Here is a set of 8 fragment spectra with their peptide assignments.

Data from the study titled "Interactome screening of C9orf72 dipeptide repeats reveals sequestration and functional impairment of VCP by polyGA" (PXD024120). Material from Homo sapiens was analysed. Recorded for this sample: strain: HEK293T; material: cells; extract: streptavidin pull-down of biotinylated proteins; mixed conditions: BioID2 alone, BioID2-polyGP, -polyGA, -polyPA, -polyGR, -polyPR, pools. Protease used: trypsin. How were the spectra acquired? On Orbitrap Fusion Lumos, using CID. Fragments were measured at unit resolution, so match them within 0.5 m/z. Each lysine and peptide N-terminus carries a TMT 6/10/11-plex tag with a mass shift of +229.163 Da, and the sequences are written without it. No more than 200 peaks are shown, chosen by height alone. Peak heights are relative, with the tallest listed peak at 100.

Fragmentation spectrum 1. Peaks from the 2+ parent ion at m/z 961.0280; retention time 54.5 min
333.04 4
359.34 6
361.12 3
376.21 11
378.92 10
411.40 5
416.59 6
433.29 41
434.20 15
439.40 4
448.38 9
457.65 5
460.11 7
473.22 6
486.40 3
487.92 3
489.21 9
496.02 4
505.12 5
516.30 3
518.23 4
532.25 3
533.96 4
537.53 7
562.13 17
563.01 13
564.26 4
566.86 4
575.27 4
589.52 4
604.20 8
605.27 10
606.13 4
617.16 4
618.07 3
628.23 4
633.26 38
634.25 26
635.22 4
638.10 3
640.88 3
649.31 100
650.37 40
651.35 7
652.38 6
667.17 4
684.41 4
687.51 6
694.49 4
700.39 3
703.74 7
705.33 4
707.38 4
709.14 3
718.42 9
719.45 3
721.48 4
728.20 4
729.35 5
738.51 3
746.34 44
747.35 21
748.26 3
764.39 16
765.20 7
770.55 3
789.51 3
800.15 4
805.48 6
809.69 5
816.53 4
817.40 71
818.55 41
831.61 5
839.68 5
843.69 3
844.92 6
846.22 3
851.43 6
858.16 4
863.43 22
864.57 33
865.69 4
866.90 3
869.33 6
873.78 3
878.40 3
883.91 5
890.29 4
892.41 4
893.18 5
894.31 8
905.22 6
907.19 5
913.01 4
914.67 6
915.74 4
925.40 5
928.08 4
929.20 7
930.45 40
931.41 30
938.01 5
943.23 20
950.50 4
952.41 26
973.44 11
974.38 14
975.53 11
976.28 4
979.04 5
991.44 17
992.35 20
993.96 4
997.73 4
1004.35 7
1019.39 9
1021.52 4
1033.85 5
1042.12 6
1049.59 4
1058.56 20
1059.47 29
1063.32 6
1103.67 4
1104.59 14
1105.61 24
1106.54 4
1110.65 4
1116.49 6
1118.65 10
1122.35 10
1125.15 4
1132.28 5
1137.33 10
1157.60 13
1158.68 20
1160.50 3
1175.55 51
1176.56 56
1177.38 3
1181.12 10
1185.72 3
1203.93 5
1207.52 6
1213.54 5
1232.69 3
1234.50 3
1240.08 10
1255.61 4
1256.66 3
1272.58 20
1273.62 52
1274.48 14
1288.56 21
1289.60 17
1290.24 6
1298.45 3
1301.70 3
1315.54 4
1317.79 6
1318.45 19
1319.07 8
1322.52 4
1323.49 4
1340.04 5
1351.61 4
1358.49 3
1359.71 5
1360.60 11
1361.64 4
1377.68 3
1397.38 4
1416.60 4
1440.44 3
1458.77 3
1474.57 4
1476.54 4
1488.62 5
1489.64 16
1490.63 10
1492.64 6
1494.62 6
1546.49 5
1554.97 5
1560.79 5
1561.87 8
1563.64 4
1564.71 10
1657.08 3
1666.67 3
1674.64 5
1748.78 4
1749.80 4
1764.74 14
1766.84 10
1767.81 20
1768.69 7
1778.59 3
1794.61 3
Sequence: MSNALAIQVDSEGK
Posterior probability: 0.99
Intensity explained: 40%; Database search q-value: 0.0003; Source protein: SNW domain-containing protein 1 (SNW1, Q13573); Organism: Homo sapiens
Fragment annotation:
- y1, 376.21
- y2, 433.29
- y4, 649.31
- y5, 764.39
- y6, 863.43
- y7, 991.44
- y8, 1104.59
- y9, 1175.55
- y10, 1288.56
- y13, 1560.79
- b1, 361.12
- b3, 562.13
- b4, 633.26
- b5, 746.34
- b6, 817.40
- b7, 930.45
- b8, 1058.56
- b9, 1157.60
- b10, 1272.58
- b12, 1488.62
- y7-H2O, 973.44
- y7-NH3, 974.38
- b5-NH3, 729.35
- b10-NH3, 1255.61
- a4, 605.27
- a5, 718.42
- y2 iso1, 434.20
- y4 iso1, 650.37
- y5 iso1, 765.20
- b6 iso1, 818.55
- b7 iso1, 931.41
- b10-NH3 iso1, 1256.66
- y10 iso1, 1289.60

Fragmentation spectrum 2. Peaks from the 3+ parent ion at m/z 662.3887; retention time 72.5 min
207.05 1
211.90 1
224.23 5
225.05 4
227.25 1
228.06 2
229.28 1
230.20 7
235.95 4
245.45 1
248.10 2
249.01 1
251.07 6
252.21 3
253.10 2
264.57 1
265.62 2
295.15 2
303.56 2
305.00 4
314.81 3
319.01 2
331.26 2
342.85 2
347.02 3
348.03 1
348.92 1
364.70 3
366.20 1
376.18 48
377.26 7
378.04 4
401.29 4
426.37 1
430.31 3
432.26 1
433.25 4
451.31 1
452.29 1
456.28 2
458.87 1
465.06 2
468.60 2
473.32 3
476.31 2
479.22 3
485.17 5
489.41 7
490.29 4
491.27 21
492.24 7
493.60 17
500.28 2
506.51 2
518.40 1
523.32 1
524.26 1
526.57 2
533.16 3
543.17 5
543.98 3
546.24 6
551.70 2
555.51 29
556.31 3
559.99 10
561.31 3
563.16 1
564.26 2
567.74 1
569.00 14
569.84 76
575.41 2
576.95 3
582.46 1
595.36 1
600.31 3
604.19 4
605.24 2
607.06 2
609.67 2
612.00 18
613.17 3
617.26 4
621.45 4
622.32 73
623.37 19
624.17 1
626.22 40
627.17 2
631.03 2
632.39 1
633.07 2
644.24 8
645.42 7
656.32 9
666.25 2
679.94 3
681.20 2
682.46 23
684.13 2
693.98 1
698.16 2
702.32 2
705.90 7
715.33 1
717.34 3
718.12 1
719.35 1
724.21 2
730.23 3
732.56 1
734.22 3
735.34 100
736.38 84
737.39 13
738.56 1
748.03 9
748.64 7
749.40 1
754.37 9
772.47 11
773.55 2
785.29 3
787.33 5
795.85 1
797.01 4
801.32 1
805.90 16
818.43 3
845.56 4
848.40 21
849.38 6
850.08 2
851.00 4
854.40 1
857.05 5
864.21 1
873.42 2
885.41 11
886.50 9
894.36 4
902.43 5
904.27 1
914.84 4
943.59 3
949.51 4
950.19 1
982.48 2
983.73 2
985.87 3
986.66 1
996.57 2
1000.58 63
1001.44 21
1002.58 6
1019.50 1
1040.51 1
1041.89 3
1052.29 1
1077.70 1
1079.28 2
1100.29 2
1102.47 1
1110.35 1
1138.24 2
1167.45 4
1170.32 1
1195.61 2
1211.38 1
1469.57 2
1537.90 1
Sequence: SILTQIDHILMDK
Posterior probability: 0.99
Intensity explained: 48%; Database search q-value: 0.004; Source protein: Protein AATF (AATF, Q9NY61); Organism: Homo sapiens
Fragment annotation:
- y1, 376.18
- y2, 491.27
- y3, 622.32
- y4, 735.34
- y5, 848.40
- y6^2, 493.60
- b2, 430.31
- b5, 772.47
- b6, 885.41
- b7, 1000.58
- b8^2, 569.00
- b9^2, 626.22
- b10^2, 682.46
- b11^2, 748.03
- b12^2, 805.90
- y4-H2O, 717.34
- b5-H2O, 754.37
- p-H2O^3, 656.32
- y1 iso1, 377.26
- y2 iso1, 492.24
- y3 iso1, 623.37
- b5 iso1, 773.55
- y5 iso1, 849.38
- b7 iso1, 1001.44

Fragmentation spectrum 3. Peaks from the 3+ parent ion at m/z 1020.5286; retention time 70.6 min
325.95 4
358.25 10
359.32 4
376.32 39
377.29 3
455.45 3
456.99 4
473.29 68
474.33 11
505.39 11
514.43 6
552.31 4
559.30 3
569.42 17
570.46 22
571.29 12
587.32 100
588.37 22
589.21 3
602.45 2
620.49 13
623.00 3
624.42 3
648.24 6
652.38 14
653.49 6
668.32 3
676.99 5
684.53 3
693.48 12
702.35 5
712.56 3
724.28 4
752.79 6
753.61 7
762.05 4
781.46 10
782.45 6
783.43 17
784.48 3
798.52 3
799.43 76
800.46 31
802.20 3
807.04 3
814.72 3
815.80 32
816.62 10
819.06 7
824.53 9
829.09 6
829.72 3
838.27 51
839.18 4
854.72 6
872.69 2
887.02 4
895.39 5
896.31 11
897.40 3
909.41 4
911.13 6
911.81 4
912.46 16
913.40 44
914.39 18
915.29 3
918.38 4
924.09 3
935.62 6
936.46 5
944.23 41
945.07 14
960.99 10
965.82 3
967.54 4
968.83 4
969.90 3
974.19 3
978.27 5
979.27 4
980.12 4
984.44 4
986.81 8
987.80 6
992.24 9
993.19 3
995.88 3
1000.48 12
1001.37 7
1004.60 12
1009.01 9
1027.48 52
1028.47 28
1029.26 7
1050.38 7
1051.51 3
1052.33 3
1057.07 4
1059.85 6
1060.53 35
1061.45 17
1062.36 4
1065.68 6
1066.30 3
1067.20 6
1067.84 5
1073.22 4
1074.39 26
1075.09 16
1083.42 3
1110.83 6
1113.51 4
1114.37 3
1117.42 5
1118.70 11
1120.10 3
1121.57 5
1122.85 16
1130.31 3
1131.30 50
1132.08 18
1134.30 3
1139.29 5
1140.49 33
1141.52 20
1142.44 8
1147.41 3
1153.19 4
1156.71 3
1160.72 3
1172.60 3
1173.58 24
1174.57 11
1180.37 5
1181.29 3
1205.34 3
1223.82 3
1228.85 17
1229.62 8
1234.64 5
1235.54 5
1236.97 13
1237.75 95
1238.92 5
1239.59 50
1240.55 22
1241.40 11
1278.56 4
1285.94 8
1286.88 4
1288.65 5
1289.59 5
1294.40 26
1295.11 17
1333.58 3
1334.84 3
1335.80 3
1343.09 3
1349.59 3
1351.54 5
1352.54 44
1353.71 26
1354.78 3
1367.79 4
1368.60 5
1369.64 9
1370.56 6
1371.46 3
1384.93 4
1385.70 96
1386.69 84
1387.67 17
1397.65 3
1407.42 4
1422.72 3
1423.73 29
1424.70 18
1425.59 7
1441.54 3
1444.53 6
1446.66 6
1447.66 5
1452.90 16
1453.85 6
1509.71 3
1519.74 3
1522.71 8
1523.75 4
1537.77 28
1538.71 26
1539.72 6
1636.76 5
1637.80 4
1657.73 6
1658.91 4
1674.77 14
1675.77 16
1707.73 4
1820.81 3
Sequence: QFFMEDIVLANHPDIFNPDNPK
Posterior probability: 0.99
Intensity explained: 61%; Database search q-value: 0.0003; Source protein: Double-strand break repair protein MRE11 (MRE11, P49959); Organism: Homo sapiens
Fragment annotation:
- y1, 376.32
- y2, 473.29
- y3, 587.32
- y4, 702.35
- y5, 799.43
- y6, 913.40
- y7, 1060.53
- y8, 1173.58
- y9, 1288.65
- y10, 1385.70
- y10^2, 693.48
- y11, 1522.71
- y12, 1636.76
- y15^2, 960.99
- b3, 652.38
- b4, 783.43
- b5, 912.46
- b6, 1027.48
- b7, 1140.49
- b8, 1239.59
- b9, 1352.54
- b10, 1423.73
- b11, 1537.77
- b12, 1674.77
- b12^2, 838.27
- b14^2, 944.23
- b15^2, 1000.48
- b17^2, 1131.30
- b19^2, 1236.97
- b20^2, 1294.40
- y3-H2O, 569.42
- y5-H2O, 781.46
- b1 or y1-H2O, 358.25
- y17^2 or b16^2, 1074.39
- y1 iso1, 377.29
- y2 iso1, 474.33
- y3 iso1, 588.37
- b3 iso1, 653.49
- b4 iso1, 784.48
- y5 iso1, 800.46
- y6 iso1, 914.39
- b6 iso1, 1028.47
- y7 iso1, 1061.45
- b7 iso1, 1141.52
- y8 iso1, 1174.57
- b8 iso1, 1240.55
- y9 iso1, 1289.59
- b9 iso1, 1353.71
- y10 iso1, 1386.69
- b10 iso1, 1424.70
- y11 iso1, 1523.75
- b11 iso1, 1538.71
- y12 iso1, 1637.80
- b12 iso1, 1675.77

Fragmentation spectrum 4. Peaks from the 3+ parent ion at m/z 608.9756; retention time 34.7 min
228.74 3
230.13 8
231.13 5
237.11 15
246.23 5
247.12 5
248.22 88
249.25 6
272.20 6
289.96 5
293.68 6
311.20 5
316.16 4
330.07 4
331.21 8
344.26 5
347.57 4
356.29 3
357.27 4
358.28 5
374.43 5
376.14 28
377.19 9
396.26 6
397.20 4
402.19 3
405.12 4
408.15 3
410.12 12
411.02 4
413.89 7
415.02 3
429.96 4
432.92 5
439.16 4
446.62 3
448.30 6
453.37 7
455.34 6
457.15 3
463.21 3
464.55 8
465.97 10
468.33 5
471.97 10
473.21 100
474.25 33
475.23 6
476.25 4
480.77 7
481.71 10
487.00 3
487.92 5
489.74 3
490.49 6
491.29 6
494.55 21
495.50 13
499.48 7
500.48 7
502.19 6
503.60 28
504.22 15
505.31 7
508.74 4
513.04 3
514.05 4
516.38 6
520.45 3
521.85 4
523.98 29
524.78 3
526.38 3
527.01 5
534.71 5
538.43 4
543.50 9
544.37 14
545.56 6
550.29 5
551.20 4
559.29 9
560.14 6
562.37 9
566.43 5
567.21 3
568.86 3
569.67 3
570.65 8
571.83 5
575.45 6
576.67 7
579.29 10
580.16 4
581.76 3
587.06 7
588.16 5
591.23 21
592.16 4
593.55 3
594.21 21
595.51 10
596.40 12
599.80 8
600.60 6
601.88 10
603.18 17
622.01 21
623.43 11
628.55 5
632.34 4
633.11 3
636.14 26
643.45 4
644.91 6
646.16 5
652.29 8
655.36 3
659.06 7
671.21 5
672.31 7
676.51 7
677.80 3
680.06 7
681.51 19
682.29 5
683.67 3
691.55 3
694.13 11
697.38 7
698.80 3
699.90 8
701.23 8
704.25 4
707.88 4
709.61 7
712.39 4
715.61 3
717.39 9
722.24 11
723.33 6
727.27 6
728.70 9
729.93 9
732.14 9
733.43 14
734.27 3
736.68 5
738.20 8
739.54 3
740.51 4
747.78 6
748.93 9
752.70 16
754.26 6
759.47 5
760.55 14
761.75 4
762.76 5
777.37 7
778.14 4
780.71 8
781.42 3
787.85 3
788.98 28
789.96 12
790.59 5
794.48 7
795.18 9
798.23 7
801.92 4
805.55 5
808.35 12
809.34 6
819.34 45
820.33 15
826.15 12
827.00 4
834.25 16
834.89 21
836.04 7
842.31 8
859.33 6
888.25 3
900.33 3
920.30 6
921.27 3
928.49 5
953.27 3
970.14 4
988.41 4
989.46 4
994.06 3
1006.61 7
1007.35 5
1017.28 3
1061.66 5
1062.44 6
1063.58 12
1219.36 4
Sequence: HVLDNPTPEM(+15.99)EAAR
Posterior probability: 0.95
Intensity explained: 13%; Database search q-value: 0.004; Source protein: SLAIN motif-containing protein 1 (SLAIN1, Q8ND83); Organism: Homo sapiens
Fragment annotation:
- y2, 246.23
- y6, 722.24
- y7, 819.34
- y7^2, 410.12
- y13^2, 729.93
- b3, 579.29
- b5, 808.35
- b7, 1006.61
- b7^2, 504.22
- b13^2, 826.15
- b8-H2O^2, 543.50
- b10-H2O^2, 681.51
- p-H2O^3, 603.18
- b3 iso1, 580.16
- y6 iso1, 723.33
- b5 iso1, 809.34
- y7 iso1, 820.33

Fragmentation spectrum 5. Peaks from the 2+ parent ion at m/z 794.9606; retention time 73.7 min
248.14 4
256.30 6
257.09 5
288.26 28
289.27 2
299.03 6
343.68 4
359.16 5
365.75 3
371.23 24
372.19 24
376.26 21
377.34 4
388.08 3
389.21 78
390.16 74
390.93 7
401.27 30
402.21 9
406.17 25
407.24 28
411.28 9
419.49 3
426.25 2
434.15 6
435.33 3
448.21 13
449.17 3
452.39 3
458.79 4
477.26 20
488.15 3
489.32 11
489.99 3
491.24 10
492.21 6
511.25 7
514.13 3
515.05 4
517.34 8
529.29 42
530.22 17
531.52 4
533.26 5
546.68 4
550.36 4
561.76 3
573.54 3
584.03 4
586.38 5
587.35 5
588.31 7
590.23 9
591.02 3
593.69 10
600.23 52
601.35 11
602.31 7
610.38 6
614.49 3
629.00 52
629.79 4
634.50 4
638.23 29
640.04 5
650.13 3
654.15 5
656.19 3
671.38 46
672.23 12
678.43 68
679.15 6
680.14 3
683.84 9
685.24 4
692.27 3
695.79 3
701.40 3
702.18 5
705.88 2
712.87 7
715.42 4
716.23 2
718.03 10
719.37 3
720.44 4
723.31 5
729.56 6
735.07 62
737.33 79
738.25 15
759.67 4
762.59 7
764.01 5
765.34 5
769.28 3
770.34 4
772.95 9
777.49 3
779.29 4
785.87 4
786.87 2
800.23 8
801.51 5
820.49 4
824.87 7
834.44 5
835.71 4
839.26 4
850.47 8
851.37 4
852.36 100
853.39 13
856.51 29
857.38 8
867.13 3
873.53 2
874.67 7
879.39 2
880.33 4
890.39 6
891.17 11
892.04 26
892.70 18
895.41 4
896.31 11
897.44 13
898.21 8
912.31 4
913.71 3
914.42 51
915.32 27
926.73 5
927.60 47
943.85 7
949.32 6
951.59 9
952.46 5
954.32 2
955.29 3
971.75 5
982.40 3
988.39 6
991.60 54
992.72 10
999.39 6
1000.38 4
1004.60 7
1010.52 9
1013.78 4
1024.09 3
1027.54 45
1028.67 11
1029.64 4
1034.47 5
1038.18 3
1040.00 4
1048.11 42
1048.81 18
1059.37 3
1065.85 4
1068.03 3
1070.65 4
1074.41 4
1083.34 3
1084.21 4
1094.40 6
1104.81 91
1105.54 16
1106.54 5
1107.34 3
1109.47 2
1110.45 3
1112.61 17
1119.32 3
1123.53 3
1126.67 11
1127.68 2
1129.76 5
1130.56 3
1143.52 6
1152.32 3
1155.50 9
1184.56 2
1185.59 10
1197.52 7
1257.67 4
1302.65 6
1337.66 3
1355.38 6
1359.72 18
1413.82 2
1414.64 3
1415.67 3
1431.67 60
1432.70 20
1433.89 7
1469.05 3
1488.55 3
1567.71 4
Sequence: GFGFVDFLTK
Posterior probability: 0.90
Intensity explained: 17%; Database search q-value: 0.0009; Source protein: Probable RNA-binding protein 19 (RBM19, Q9Y4C8); Organism: Homo sapiens
Fragment annotation:
- y1, 376.26
- y2, 477.26
- y3, 590.23
- y5, 852.36
- y6, 951.59
- y8, 1155.50
- y9, 1302.65
- b2, 434.15
- b3, 491.24
- b4, 638.23
- b7, 999.39
- b8, 1112.61
- y1-NH3, 359.16
- a2, 406.17
- a9, 1185.59
- y4 or b5, 737.33
- y1 iso1, 377.34
- y5 iso1, 853.39
- y6 iso1, 952.46
- b7 iso1, 1000.38

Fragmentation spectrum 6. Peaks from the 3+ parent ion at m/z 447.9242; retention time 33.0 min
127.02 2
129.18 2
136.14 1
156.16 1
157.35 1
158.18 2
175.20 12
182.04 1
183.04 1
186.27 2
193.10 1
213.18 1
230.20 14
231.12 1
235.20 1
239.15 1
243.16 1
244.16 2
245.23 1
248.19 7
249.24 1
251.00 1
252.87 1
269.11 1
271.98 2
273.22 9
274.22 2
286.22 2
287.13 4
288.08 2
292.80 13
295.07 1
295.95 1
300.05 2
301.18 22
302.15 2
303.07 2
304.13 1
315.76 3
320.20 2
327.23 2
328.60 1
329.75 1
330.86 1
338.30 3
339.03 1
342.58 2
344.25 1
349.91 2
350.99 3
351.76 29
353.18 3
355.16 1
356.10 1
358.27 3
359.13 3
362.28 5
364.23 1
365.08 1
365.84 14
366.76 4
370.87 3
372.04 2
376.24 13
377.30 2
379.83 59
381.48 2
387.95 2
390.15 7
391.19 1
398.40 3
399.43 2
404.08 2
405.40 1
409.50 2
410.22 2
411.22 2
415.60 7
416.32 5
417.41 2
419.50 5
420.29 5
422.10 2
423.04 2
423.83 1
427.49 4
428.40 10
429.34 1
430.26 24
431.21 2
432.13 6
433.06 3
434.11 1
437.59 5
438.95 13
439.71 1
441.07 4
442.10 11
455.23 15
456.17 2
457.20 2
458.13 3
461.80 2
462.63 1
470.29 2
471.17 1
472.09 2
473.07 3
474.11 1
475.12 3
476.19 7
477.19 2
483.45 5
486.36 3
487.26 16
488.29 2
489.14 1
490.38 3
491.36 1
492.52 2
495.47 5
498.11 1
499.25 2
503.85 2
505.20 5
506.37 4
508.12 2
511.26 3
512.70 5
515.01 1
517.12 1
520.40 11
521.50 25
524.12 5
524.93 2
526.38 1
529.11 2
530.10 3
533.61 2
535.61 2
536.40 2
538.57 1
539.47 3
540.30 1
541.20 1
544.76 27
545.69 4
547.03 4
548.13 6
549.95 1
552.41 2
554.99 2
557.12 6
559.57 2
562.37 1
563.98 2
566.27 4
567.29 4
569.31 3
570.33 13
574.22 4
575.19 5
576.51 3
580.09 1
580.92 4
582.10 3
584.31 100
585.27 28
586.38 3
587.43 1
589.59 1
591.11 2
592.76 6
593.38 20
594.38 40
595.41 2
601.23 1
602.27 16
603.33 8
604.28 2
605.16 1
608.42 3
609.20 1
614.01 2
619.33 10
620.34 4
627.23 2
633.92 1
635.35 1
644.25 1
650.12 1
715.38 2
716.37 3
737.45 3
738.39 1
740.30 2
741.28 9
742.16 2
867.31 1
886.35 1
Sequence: APGFRPPSQR
Posterior probability: 0.99
Intensity explained: 34%; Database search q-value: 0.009; Source protein: Ankyrin repeat and KH domain-containing protein 1 (ANKHD1, Q8IWZ3); Organism: Homo sapiens
Fragment annotation:
- y1, 175.20
- y2, 303.07
- y3, 390.15
- y4, 487.26
- y5^2, 292.80
- y9^2, 521.50
- b1, 301.18
- b3, 455.23
- b4, 602.27
- b5^2, 379.83
- b6^2, 428.40
- b8^2, 520.40
- a1, 273.22
- y5 or b9^2, 584.31
- p-H2O^3, 442.10
- y3 iso1, 391.19
- b3 iso1, 456.17
- y4 iso1, 488.29
- b4 iso1, 603.33

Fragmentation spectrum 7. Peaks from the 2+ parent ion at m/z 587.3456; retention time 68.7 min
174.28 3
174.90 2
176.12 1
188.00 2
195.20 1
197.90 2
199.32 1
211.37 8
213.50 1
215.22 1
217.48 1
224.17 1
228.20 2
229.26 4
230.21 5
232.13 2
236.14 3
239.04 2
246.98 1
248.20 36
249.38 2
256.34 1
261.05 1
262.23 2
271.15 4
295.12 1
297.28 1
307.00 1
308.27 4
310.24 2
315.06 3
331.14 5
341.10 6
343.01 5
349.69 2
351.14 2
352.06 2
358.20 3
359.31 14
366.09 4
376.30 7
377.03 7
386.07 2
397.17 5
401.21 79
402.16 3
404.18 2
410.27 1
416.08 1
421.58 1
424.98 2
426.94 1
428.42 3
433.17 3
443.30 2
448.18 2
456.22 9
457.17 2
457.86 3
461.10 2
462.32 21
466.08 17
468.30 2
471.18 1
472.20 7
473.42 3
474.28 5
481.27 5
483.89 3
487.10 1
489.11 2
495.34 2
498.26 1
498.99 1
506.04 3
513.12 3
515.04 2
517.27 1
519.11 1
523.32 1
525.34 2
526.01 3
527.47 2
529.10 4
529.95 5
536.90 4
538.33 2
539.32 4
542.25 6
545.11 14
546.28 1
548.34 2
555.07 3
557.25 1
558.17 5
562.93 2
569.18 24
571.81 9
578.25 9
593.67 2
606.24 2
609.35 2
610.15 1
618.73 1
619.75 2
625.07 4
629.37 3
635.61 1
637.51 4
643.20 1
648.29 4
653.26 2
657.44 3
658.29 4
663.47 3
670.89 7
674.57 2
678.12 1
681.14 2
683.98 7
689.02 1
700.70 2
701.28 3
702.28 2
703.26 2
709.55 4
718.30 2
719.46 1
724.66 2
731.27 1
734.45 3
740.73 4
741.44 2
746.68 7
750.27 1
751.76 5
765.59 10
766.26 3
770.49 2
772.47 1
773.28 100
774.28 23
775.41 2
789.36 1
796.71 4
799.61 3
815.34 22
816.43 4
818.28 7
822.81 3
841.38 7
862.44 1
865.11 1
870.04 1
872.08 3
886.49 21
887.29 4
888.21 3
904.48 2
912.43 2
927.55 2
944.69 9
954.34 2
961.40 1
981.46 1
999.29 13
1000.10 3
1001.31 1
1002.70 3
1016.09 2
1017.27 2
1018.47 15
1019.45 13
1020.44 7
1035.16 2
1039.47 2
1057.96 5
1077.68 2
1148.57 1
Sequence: EWLDLLR
Posterior probability: 0.90
Intensity explained: 36%; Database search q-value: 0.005; Source protein: Phosphatidylinositol 3,4,5-trisphosphate 5-phosphatase 2 (INPPL1, O15357); Organism: Homo sapiens
Fragment annotation:
- y3, 401.21
- y5, 629.37
- y6, 815.34
- b1, 359.31
- b2, 545.11
- b3, 658.29
- b4, 773.28
- b5, 886.49
- b6, 999.29
- a1, 331.14
- p-H2O^2, 578.25
- y3 iso1, 402.16
- b2 iso1, 546.28
- b4 iso1, 774.28
- y6 iso1, 816.43
- b5 iso1, 887.29
- b6 iso1, 1000.10

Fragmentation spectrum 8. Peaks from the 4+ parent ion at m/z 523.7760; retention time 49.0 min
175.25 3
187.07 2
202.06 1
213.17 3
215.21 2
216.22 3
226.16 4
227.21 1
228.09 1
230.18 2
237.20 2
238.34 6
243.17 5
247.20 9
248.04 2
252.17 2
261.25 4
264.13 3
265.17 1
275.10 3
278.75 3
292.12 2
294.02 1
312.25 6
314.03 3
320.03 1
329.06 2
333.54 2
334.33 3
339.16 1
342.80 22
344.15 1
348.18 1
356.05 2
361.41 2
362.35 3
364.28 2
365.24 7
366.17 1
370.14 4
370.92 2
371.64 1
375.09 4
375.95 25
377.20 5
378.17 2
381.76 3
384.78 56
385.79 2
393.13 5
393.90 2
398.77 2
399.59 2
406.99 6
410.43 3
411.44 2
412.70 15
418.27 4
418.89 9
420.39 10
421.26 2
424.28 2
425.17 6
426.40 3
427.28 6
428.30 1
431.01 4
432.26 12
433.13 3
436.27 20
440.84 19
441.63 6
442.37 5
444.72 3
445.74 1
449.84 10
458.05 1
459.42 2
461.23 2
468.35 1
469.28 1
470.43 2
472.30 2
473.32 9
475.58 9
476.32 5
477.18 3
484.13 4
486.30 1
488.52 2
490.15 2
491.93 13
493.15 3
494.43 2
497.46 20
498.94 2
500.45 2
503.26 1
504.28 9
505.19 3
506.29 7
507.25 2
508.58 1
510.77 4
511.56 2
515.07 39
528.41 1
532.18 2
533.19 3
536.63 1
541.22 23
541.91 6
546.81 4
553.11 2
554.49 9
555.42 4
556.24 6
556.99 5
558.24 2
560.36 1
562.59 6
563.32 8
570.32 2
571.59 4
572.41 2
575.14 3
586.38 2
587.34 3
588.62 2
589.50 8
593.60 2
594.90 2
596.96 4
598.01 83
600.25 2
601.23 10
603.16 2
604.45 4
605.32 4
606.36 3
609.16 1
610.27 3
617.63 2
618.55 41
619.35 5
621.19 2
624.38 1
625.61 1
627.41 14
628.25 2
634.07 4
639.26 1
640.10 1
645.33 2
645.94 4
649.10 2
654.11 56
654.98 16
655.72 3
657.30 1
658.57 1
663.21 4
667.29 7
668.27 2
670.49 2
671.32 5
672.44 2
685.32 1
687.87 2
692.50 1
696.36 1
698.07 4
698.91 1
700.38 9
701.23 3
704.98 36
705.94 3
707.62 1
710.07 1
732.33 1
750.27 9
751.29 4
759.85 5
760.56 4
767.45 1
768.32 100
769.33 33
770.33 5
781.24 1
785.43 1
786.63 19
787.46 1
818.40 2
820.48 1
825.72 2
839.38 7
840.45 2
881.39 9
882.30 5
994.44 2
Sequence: QYYTLLNQAPDMLHR
Posterior probability: 0.99
Intensity explained: 46%; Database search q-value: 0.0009; Source protein: Ras GTPase-activating protein-binding protein 1 (G3BP1, Q13283); Organism: Homo sapiens
Fragment annotation:
- y2, 312.25
- y3, 425.17
- y4, 556.24
- y5, 671.32
- y6, 768.32
- y6^2, 384.78
- y7, 839.38
- y7^2, 420.39
- y9^2, 541.22
- y10^2, 598.01
- y12^2, 704.98
- y13^2, 786.63
- b3^2, 342.80
- b5^2, 449.84
- b8^2, 627.41
- b2-NH3, 504.28
- b5-NH3, 881.39
- b7-H2O^2, 554.49
- b8-H2O^2, 618.55
- b9-H2O^2 or y11^2, 654.11
- b2-NH3 iso1, 505.19
- y5 iso1, 672.44
- y6 iso1, 769.33
- y7 iso1, 840.45
- b5-NH3 iso1, 882.30